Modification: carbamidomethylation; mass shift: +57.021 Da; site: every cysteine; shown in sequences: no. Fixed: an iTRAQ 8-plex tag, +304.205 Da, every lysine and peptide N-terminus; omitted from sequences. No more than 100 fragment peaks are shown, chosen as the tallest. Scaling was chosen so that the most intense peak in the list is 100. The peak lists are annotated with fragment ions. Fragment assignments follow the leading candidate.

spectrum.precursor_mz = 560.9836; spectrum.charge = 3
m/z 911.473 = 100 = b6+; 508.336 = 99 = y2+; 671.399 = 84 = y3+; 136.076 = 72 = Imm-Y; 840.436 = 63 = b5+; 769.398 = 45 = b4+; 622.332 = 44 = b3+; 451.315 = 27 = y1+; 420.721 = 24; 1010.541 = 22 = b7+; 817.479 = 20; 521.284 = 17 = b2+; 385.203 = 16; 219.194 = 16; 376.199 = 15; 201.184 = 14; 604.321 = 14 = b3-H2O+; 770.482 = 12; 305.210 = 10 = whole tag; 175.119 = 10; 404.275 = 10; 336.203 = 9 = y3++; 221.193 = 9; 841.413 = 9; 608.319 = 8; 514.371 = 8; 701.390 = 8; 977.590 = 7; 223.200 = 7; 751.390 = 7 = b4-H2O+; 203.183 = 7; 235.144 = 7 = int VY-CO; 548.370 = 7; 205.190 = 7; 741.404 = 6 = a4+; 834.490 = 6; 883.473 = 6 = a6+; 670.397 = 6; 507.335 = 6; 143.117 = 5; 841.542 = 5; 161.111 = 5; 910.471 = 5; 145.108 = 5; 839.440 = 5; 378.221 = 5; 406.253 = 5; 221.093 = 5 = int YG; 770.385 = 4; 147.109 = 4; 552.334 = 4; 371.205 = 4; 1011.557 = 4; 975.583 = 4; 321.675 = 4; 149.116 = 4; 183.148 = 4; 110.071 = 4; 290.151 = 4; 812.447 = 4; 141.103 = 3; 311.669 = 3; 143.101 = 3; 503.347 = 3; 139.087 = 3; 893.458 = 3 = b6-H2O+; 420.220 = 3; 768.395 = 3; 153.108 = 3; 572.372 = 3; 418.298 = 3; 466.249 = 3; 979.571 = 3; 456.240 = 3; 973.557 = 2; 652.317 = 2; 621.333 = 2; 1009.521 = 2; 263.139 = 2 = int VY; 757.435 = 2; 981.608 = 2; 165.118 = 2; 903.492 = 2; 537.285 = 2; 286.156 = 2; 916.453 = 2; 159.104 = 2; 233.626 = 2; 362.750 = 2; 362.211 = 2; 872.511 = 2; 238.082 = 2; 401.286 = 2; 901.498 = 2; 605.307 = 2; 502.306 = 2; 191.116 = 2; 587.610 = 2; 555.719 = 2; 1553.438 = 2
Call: TDTFAAVYGK
P(correct): 0.99
Mass error: -3.2 ppm; Matched intensity: 61%; Backbone bonds with an ion: 8 of 9; Neutral mass: 1679.929 Da

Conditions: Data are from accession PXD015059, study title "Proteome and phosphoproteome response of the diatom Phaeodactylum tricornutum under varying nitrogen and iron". Species of origin: Phaeodactylum tricornutum. Recorded for this sample: material: cells. Proteins were subjected to digestion with trypsin. Instrument | LTQ Orbitrap Velos.